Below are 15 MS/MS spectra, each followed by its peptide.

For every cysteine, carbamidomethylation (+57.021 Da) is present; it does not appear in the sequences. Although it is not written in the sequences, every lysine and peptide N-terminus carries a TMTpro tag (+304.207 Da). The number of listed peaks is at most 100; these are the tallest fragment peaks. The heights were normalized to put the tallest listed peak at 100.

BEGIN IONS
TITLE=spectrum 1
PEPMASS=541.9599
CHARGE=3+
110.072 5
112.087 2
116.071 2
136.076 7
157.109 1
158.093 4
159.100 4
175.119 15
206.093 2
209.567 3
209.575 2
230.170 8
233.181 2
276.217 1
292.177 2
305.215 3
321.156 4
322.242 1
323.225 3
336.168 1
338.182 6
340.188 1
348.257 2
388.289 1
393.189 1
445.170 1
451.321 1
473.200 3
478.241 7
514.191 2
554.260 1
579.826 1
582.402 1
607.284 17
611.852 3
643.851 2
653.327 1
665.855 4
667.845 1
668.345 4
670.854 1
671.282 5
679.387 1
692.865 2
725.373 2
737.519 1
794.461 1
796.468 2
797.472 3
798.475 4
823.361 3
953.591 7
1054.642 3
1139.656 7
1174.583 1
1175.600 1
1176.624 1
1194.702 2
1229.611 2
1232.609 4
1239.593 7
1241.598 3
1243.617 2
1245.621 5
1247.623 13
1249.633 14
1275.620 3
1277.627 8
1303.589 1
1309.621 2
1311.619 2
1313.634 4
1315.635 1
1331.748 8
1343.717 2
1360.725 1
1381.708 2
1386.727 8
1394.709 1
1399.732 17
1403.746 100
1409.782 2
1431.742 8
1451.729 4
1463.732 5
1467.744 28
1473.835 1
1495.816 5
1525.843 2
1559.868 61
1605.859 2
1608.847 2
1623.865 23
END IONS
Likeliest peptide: KTDEGM[Oxidation]YR, fairly high, 90%
Annotated peaks:
175.119  y(1) +R
338.182  y(2) +Y
671.282  y(5) +EGM[Oxidation]
737.519  b(1) +K
953.591  b(3) +TD
1139.656  b(5) +EG
643.851  b(6)++ +M[Oxidation]
157.109  y(1)-H2O
158.093  y(1)-NH3
321.156  y(2)-NH3
478.241  y(4)-CH4SO
607.284  y(5)-CH4SO
823.361  y(7)-CH4SO
1431.742  b(7)-H2O
1623.865  parent
112.087  Imm-R-NH3
136.076  Imm-Y
305.215  whole tag

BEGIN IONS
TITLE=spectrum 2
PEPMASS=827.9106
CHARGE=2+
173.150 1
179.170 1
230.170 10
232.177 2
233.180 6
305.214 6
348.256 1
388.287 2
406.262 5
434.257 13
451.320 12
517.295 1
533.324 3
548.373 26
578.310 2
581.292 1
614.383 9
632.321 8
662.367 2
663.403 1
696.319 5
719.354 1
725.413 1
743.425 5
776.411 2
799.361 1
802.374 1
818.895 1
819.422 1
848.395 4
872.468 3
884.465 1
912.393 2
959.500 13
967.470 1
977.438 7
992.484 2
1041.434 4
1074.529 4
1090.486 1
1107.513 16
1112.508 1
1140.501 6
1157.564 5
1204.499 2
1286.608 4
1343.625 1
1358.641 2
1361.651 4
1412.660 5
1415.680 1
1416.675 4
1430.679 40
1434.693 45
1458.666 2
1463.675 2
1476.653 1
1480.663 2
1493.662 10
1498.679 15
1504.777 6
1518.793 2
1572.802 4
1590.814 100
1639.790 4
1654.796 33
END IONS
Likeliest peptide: EM[Oxidation]DSEEYK, high, 99%
Annotated peaks:
451.320  y(1) +K
614.383  y(2) +Y
743.425  y(3) +E
872.468  y(4) +E
959.500  y(5) +S
1074.529  y(6) +D
434.257  b(1) +E
581.292  b(2) +M[Oxidation]
696.319  b(3) +D
912.393  b(5) +SE
1041.434  b(6) +E
1204.499  b(7) +Y
725.413  y(3)-H2O
1157.564  y(7)-CH4SO
517.295  b(2)-CH4SO
632.321  b(3)-CH4SO
719.354  b(4)-CH4SO
848.395  b(5)-CH4SO
977.438  b(6)-CH4SO
1140.501  b(7)-CH4SO
406.262  a(1)
305.214  whole tag

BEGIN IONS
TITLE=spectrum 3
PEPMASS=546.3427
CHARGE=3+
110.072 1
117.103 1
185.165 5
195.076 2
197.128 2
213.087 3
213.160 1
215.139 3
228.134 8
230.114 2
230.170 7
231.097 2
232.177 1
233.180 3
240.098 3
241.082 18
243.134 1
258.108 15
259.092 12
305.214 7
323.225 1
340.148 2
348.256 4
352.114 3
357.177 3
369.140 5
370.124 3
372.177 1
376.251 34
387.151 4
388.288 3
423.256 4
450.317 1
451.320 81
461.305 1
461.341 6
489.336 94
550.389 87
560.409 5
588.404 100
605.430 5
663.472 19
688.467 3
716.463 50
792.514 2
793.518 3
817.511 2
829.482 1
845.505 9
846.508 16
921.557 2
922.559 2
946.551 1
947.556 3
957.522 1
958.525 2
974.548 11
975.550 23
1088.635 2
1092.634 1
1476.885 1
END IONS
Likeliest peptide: AIVQEEIVK, high, 99%
Annotated peaks:
451.320  y(1) +K
550.389  y(2) +V
663.472  y(3) +I
792.514  y(4) +E
921.557  y(5) +E
376.251  b(1) +A
489.336  b(2) +I
588.404  b(3) +V
716.463  b(4) +Q
845.505  b(5) +E
974.548  b(6) +E
957.522  b(6)-NH3
348.256  a(1)
461.341  a(2)
560.409  a(3)
688.467  a(4)
817.511  a(5)
946.551  a(6)
185.165  internal-IV-CO
213.160  internal-IV
215.139  internal-EI-CO
228.134  internal-VQ
230.114  internal-QE-CO
231.097  internal-EE-CO
240.098  internal-QE-H2O
241.082  internal-EE-H2O
243.134  internal-EI
258.108  internal-QE
259.092  internal-EE
357.177  internal-VQE
369.140  internal-QEE-H2O
372.177  internal-EEI
387.151  internal-QEE
305.214  whole tag
922.559  y(5) iso1

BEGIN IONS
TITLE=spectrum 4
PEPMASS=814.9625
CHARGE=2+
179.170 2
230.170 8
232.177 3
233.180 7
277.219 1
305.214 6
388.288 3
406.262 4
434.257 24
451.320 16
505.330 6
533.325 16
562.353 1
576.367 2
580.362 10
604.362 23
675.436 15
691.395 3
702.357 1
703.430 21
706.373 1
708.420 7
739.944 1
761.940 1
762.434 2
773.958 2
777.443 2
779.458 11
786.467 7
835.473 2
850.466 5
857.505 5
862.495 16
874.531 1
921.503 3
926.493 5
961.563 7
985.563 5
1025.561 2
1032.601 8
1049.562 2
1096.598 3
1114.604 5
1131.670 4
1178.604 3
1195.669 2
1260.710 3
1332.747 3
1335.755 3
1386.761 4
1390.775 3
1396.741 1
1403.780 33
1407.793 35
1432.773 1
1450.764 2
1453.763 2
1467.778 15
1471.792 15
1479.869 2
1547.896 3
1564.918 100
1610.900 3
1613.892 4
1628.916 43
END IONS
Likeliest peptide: EVAVM[Oxidation]AQEK, high, 99%
Annotated peaks:
451.320  y(1) +K
580.362  y(2) +E
708.420  y(3) +Q
779.458  y(4) +A
926.493  y(5) +M[Oxidation]
1025.561  y(6) +V
1096.598  y(7) +A
1195.669  y(8) +V
434.257  b(1) +E
533.325  b(2) +V
604.362  b(3) +A
703.430  b(4) +V
850.466  b(5) +M[Oxidation]
921.503  b(6) +A
1049.562  b(7) +Q
1178.604  b(8) +E
562.353  y(2)-H2O
691.395  y(3)-NH3
762.434  y(4)-NH3
862.495  y(5)-CH4SO
961.563  y(6)-CH4SO
1032.601  y(7)-CH4SO
1131.670  y(8)-CH4SO
786.467  b(5)-CH4SO
857.505  b(6)-CH4SO
985.563  b(7)-CH4SO
1114.604  b(8)-CH4SO
406.262  a(1)
505.330  a(2)
576.367  a(3)
675.436  a(4)
1628.916  parent
305.214  whole tag

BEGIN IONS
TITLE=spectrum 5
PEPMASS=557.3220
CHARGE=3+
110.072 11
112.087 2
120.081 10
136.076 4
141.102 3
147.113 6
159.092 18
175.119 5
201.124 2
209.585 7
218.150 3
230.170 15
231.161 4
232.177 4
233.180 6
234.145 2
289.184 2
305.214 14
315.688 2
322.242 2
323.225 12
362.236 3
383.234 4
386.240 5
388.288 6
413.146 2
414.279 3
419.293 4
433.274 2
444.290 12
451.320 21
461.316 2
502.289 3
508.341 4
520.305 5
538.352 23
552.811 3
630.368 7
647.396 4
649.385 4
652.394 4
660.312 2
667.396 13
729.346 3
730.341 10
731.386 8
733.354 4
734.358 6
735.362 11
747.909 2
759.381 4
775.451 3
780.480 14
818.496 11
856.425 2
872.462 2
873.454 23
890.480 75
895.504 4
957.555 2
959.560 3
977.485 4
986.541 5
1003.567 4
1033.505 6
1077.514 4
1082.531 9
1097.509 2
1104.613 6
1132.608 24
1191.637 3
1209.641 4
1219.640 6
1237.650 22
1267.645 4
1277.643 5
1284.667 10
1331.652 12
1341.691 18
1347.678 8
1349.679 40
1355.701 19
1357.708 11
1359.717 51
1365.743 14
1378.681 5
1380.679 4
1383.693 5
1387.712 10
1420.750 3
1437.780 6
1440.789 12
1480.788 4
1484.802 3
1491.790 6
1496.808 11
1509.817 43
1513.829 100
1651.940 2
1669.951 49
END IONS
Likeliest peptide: RWQDIESK, high, 99%
Annotated peaks:
451.320  y(1) +K
538.352  y(2) +S
667.396  y(3) +E
780.480  y(4) +I
895.504  y(5) +D
1209.641  y(7) +WQ
461.316  b(1) +R
231.161  b(1)++
647.396  b(2) +W
775.451  b(3) +Q
890.480  b(4) +D
1003.567  b(5) +I
502.289  b(5)++
1132.608  b(6) +E
1219.640  b(7) +S
649.385  y(3)-H2O
1191.637  y(7)-H2O
630.368  b(2)-NH3
315.688  b(2)-NH3++
873.454  b(4)-NH3
986.541  b(5)-NH3
1104.613  a(6)
1669.951  parent
112.087  Imm-R-NH3
159.092  Imm-W
305.214  whole tag

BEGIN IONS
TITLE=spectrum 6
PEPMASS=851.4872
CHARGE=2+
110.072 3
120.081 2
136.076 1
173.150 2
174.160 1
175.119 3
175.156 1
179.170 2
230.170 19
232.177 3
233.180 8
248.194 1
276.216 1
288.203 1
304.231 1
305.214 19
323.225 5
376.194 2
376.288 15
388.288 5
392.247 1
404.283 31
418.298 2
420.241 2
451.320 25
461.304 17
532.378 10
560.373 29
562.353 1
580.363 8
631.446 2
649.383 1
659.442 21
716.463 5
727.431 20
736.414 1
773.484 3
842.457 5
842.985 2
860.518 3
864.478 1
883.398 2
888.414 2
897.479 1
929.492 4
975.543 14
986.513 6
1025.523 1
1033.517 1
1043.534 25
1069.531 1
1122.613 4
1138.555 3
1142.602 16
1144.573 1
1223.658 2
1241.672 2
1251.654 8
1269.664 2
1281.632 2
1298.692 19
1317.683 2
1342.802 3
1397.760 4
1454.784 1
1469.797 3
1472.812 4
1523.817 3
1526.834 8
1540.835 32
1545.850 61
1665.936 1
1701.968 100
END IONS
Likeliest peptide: VGVVGGSDFEK, high, 99%
Annotated peaks:
451.320  y(1) +K
580.363  y(2) +E
727.431  y(3) +F
842.457  y(4) +D
929.492  y(5) +S
986.513  y(6) +G
1043.534  y(7) +G
1142.602  y(8) +V
1241.672  y(9) +V
1298.692  y(10) +G
404.283  b(1) +V
461.304  b(2) +G
560.373  b(3) +V
659.442  b(4) +V
716.463  b(5) +G
773.484  b(6) +G
860.518  b(7) +S
975.543  b(8) +D
1122.613  b(9) +F
1251.654  b(10) +E
562.353  y(2)-H2O
1025.523  y(7)-H2O
1223.658  y(9)-H2O
376.288  a(1)
532.378  a(3)
631.446  a(4)
1701.968  parent
120.081  Imm-F
305.214  whole tag

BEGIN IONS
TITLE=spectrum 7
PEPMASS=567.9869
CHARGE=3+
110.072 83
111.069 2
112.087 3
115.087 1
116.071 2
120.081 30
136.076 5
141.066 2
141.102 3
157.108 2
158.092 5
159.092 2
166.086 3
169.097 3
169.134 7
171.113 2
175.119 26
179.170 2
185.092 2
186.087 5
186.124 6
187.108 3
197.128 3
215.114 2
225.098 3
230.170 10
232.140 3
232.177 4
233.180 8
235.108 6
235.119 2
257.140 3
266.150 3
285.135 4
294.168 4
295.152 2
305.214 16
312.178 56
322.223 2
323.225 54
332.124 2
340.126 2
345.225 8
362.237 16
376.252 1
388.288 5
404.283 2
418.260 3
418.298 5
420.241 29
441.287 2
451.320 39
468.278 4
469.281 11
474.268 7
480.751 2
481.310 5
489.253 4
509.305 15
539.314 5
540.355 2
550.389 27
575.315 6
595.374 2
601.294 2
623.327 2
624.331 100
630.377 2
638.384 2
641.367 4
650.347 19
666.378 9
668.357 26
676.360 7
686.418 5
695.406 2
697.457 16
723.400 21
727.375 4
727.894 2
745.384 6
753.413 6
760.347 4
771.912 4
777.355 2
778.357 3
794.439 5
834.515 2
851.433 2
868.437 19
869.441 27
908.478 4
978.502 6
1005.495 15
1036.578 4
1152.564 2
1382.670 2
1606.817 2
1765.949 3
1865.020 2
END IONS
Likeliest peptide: DFVSDHFVK, high, 99%
Annotated peaks:
451.320  y(1) +K
550.389  y(2) +V
697.457  y(3) +F
834.515  y(4) +H
1036.578  y(6) +SD
420.241  b(1) +D
666.378  b(3) +FV
753.413  b(4) +S
868.437  b(5) +D
1005.495  b(6) +H
1152.564  b(7) +F
539.314  a(2)
638.384  a(3)
340.126  internal-SDH
110.072  Imm-H
120.081  Imm-F
305.214  whole tag

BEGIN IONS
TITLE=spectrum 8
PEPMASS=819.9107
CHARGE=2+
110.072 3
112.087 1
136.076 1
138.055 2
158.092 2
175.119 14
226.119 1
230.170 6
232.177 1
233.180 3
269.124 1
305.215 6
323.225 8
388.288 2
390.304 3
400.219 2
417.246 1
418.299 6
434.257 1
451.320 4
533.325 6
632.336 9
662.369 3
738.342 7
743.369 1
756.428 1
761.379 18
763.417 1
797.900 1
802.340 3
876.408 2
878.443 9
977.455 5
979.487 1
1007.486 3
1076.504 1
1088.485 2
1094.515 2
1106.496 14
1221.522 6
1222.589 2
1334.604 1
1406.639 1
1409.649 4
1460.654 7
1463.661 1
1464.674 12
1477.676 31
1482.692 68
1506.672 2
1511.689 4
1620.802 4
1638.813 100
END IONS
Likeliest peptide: LDETDESQLER, high, 99%
Annotated peaks:
175.119  y(1) +R
417.246  y(3) +LE
632.336  y(5) +SQ
761.379  y(6) +E
876.408  y(7) +D
977.455  y(8) +T
1106.496  y(9) +E
1221.522  y(10) +D
418.299  b(1) +L
533.325  b(2) +D
662.369  b(3) +E
763.417  b(4) +T
878.443  b(5) +D
1007.486  b(6) +E
1094.515  b(7) +S
158.092  y(1)-NH3
400.219  y(3)-NH3
743.369  y(6)-H2O
1088.485  y(9)-H2O
1076.504  b(7)-H2O
390.304  a(1)
979.487  a(6)
1638.813  parent
112.087  Imm-R-NH3
305.215  whole tag

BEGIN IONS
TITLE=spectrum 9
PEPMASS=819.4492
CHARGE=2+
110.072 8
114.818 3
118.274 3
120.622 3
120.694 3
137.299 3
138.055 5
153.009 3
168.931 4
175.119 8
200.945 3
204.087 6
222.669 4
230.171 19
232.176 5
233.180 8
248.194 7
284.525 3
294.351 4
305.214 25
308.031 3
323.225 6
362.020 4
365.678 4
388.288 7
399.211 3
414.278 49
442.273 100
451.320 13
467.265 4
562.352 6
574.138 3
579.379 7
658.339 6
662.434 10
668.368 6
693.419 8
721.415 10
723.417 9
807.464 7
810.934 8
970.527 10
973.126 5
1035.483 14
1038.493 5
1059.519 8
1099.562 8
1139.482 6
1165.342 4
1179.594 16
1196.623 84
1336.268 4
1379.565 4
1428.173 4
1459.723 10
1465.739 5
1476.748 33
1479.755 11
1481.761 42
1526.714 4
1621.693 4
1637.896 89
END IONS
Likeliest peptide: HPEYNNQK, high, 99%
Annotated peaks:
451.320  y(1) +K
579.379  y(2) +Q
693.419  y(3) +N
807.464  y(4) +N
970.527  y(5) +Y
1099.562  y(6) +E
1196.623  y(7) +P
442.273  b(1) +H
668.368  b(3) +PE
1059.519  b(6) +YNN
562.352  y(2)-NH3
1179.594  y(7)-NH3
414.278  a(1)
810.934  parent-NH3++
1637.896  parent
110.072  Imm-H
305.214  whole tag

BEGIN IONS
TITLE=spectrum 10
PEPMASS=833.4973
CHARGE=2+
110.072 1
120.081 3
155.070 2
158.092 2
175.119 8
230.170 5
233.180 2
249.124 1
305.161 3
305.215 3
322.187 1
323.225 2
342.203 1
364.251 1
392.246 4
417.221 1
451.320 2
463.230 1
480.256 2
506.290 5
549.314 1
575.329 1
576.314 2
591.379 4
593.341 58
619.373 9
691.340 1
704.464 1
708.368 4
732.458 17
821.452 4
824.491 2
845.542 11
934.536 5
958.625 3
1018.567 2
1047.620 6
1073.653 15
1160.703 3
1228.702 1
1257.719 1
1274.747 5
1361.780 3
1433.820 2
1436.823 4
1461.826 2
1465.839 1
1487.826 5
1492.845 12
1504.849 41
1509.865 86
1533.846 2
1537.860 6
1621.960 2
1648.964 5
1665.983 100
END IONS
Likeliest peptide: SNLLILDLGTFR, high, 99%
Annotated peaks:
175.119  y(1) +R
322.187  y(2) +F
480.256  y(4) +GT
593.341  y(5) +L
708.368  y(6) +D
821.452  y(7) +L
934.536  y(8) +I
1047.620  y(9) +L
1160.703  y(10) +L
1274.747  y(11) +N
392.246  b(1) +S
506.290  b(2) +N
619.373  b(3) +L
732.458  b(4) +L
845.542  b(5) +I
958.625  b(6) +L
1073.653  b(7) +D
158.092  y(1)-NH3
305.161  y(2)-NH3
463.230  y(4)-NH3
575.329  y(5)-H2O
576.314  y(5)-NH3
691.340  y(6)-NH3
1257.719  y(11)-NH3
364.251  a(1)
591.379  a(3)
704.464  a(4)
824.491  parent-H2O++
1665.983  parent
342.203  internal-ILD
120.081  Imm-F
305.215  whole tag

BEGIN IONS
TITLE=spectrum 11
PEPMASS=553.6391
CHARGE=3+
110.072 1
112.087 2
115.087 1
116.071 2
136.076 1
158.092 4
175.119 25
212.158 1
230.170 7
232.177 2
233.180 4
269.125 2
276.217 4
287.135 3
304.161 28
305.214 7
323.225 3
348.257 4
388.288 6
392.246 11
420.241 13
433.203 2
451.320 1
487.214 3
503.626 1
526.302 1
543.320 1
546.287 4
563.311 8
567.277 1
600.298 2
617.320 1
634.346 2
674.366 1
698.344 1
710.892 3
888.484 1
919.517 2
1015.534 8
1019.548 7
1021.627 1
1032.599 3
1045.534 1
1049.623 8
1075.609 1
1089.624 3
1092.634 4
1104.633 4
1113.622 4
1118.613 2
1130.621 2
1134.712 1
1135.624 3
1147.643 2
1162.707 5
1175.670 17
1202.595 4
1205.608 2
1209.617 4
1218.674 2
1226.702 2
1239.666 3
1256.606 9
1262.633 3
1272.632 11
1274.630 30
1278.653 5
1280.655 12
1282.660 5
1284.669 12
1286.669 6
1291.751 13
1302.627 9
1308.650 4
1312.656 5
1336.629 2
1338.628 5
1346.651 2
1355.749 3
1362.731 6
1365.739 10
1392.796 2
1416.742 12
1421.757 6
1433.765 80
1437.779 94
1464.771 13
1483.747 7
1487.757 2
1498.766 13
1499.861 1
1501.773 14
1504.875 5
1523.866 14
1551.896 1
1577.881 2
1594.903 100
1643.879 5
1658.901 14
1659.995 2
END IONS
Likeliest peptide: DM[Oxidation]NKLEER, fairly high, 90%
Annotated peaks:
175.119  y(1) +R
304.161  y(2) +E
433.203  y(3) +E
546.287  y(4) +L
1092.634  y(6) +NK
1239.666  y(7) +M[Oxidation]
420.241  b(1) +D
567.277  b(2) +M[Oxidation]
1113.622  b(4) +NK
1226.702  b(5) +L
1355.749  b(6) +E
158.092  y(1)-NH3
287.135  y(2)-NH3
1075.609  y(6)-NH3
1175.670  y(7)-CH4SO
617.320  b(3)-CH4SO
1049.623  b(4)-CH4SO
1162.707  b(5)-CH4SO
1291.751  b(6)-CH4SO
392.246  a(1)
1658.901  parent
112.087  Imm-R-NH3
305.214  whole tag

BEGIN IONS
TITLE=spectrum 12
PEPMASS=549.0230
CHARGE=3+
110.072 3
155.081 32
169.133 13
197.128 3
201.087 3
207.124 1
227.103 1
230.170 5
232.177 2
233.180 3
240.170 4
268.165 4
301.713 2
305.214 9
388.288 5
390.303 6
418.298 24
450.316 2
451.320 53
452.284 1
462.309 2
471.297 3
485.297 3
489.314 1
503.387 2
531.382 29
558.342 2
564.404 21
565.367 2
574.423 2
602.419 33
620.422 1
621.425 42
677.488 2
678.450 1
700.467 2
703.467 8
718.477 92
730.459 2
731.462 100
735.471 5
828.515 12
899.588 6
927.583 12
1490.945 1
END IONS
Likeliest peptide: LLAEPVPGIK, high, 99%
Annotated peaks:
451.320  y(1) +K
564.404  y(2) +I
621.425  y(3) +G
718.477  y(4) +P
418.298  b(1) +L
531.382  b(2) +L
602.419  b(3) +A
731.462  b(4) +E
828.515  b(5) +P
927.583  b(6) +V
700.467  y(4)-H2O
390.303  a(1)
503.387  a(2)
574.423  a(3)
703.467  a(4)
899.588  a(6)
155.081  internal-PG
169.133  internal-PV-CO
197.128  internal-PV
201.087  internal-AE
227.103  internal-EP
268.165  internal-PGI
305.214  whole tag

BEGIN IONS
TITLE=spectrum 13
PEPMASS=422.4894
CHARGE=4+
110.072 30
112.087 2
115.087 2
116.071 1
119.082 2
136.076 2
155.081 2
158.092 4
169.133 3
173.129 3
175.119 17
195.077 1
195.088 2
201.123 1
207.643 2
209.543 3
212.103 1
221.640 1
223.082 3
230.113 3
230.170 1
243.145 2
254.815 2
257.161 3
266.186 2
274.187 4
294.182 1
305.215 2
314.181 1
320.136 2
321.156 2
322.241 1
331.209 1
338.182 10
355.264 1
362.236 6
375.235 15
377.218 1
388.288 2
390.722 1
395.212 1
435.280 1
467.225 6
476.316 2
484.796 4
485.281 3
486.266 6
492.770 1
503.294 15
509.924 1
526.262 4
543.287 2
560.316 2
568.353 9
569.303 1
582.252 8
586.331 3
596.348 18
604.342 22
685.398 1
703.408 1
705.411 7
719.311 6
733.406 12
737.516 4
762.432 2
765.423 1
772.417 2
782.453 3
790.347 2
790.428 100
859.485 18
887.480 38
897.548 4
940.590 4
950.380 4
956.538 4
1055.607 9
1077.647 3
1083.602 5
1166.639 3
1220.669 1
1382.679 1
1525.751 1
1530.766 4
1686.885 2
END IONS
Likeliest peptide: GPHHGPPVTQTVR, high, 99%
Annotated peaks:
175.119  y(1) +R
274.187  y(2) +V
375.235  y(3) +T
503.294  y(4) +Q
604.342  y(5) +T
703.408  y(6) +V
362.236  b(1) +G
596.348  b(3) +PH
733.406  b(4) +H
790.428  b(5) +G
887.480  b(6) +P
492.770  b(7)++ +P
1083.602  b(8) +V
158.092  y(1)-NH3
257.161  y(2)-NH3
485.281  y(4)-H2O
486.266  y(4)-NH3
243.145  y(4)-H2O++
586.331  y(5)-H2O
685.398  y(6)-H2O
782.453  y(7)-H2O
772.417  b(5)-H2O
1166.639  b(9)-H2O
568.353  a(3)
705.411  a(4)
762.432  a(5)
859.485  a(6)
1055.607  a(8)
155.081  internal-GP
173.129  internal-VT-CO
195.088  internal-HG
201.123  internal-VT
212.103  internal-TQ-H2O
230.113  internal-TQ
294.182  internal-PPV
110.072  Imm-H
112.087  Imm-R-NH3
305.215  whole tag

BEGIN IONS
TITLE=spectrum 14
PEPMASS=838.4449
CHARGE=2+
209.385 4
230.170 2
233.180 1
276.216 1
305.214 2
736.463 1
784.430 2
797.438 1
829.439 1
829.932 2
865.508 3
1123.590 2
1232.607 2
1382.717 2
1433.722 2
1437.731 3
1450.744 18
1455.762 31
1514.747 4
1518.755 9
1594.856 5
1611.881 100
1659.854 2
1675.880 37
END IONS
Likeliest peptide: M[Oxidation]TEEEREK, fairly high, 90%
Annotated peaks:
736.463  y(3) +REK
865.508  y(4) +E
1123.590  y(6) +EE
829.439  parent-H2O++
829.932  parent-NH3++
1675.880  parent
305.214  whole tag

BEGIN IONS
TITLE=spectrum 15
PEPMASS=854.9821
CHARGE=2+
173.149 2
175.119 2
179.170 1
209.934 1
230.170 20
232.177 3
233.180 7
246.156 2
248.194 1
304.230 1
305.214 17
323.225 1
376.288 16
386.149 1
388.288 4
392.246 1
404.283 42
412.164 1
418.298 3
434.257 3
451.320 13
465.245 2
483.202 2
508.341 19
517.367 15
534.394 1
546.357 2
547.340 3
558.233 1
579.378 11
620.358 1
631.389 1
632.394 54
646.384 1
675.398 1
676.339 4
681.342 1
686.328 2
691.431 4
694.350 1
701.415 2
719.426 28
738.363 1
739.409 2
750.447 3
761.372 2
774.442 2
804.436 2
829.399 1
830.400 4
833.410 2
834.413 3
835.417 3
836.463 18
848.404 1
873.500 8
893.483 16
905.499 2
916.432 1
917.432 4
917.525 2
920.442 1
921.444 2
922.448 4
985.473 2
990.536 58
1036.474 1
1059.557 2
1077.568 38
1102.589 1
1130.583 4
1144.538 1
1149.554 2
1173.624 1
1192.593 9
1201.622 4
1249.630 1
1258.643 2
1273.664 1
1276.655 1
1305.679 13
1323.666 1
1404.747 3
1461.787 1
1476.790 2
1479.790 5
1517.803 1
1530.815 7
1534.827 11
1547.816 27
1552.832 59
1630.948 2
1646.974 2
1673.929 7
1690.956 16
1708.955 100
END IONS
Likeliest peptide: VLDSPGPCAGK, high, 99%
Annotated peaks:
451.320  y(1) +K
508.341  y(2) +G
579.378  y(3) +A
739.409  y(4) +C
836.463  y(5) +P
893.483  y(6) +G
990.536  y(7) +P
1077.568  y(8) +S
1192.593  y(9) +D
1305.679  y(10) +L
404.283  b(1) +V
517.367  b(2) +L
632.394  b(3) +D
719.426  b(4) +S
873.500  b(6) +PG
1130.583  b(8) +PC
1201.622  b(9) +A
1258.643  b(10) +G
1059.557  y(8)-H2O
701.415  b(4)-H2O
376.288  a(1)
691.431  a(4)
1102.589  a(8)
1173.624  a(9)
1708.955  parent
386.149  internal-GPCA
412.164  internal-PGPC
483.202  internal-PGPCA
305.214  whole tag

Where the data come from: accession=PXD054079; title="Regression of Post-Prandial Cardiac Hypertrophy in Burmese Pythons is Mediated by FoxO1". The origin of the sample is Python bivittatus. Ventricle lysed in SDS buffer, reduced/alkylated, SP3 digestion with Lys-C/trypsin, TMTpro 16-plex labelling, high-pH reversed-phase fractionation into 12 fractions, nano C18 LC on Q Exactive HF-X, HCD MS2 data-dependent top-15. The proteins had been digested by trypsin. What were the spectra measured on? Q Exactive HF-X. Where isotope peaks gave a fragment's charge, it was converted to its singly charged m/z.